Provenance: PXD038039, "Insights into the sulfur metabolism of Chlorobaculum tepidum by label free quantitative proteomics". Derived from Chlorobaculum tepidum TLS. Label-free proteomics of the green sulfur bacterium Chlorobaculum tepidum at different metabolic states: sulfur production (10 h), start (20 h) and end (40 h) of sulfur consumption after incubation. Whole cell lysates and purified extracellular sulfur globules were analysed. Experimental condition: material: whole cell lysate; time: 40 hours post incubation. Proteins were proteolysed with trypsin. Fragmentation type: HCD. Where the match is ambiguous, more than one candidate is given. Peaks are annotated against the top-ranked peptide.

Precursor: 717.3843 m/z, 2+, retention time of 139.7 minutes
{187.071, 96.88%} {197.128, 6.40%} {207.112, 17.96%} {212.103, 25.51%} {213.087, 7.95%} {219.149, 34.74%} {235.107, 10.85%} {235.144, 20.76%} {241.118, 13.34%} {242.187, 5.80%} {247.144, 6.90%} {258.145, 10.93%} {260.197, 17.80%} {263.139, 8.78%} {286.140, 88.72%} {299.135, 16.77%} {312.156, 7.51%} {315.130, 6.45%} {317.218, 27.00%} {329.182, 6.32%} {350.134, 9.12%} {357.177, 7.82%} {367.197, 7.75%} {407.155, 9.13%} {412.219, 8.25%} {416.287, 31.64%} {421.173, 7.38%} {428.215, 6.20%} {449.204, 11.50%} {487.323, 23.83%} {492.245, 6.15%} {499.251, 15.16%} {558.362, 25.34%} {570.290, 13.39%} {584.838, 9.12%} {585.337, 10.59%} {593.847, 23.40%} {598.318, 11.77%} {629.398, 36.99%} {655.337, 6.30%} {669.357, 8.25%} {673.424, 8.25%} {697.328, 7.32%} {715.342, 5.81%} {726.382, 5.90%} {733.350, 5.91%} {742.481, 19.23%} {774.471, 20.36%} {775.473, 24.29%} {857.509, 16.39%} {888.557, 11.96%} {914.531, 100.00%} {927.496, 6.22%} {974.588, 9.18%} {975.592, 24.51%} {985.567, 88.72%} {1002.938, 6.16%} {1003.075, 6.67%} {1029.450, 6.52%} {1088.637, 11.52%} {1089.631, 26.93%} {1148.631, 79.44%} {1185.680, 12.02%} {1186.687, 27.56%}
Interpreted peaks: 187.07 b2, 207.11 int YA-CO, 235.11 int YA, 235.14 int VY-CO, 242.19 y2-H2O, 258.15 a3, 260.20 y2, 263.14 int VY, 286.14 b3, 317.22 y3, 357.18 int AGDI, 407.16 int YAGD, 416.29 y4, 449.20 b4, 487.32 y5, 558.36 y6, 629.40 y7, 742.48 y8, 857.51 y9, 914.53 y10, 985.57 y11, 1148.63 y12
Best match: DAVYAGDIAAAVGLK (confidence 0.99)
PTMs: none
Chemical formula: C64H104N16O21
Monoisotopic mass: 1432.7562 Da
Share of listed intensity explained: 60%
Backbone bonds with an ion: 12 of 14
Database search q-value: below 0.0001
From protein: Elongation factor G (fusA-1, Q8KAG9)
Residues: 375-389
Taxon: Chlorobaculum tepidum
Measured neutral mass: 1432.754 Da
Order not shown by the fragments: D1-A2, L14-K15
Apparently also in the isolation window: VFPNSLTNSLVLK [z=2] - 247.14 b2, 673.42 y6, 774.47 y7, 974.59 y9, 1088.64 y10, 1185.68 y11